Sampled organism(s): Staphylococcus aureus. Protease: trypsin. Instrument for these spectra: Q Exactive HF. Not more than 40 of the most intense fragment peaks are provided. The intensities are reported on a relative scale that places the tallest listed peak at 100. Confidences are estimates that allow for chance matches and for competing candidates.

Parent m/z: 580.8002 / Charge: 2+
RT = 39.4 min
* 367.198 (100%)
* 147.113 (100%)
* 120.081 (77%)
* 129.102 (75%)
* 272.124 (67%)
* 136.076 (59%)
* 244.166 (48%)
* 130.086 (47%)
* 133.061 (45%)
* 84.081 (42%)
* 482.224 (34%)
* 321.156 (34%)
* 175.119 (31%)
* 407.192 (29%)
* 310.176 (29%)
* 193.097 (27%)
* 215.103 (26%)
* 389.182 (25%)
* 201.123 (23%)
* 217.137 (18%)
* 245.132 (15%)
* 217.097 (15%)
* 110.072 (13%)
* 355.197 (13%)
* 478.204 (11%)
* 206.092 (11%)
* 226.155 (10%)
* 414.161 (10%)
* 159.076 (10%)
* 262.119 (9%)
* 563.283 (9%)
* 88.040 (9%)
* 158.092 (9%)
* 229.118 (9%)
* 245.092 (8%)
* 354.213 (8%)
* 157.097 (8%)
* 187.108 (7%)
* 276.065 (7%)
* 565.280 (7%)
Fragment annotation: y1 +K 147.113, y2 +P 244.166, b2 +VE 229.118, y1-18 129.102, y1-17 130.086, y2-18 226.155, a2 201.123, PSND internal 414.161, immonium K-17 84.081, immonium D 88.040, immonium F 120.081
Proposed sequence: VEPSNDFKPK
Probability correct: 0.90
Theoretical neutral mass: 1159.5873 Da
Precursor error: -1.3 ppm
Share of listed intensity explained: 40%
Bond coverage: 3 of 9
Residues whose order the peaks leave open: V1-E2, P3-K8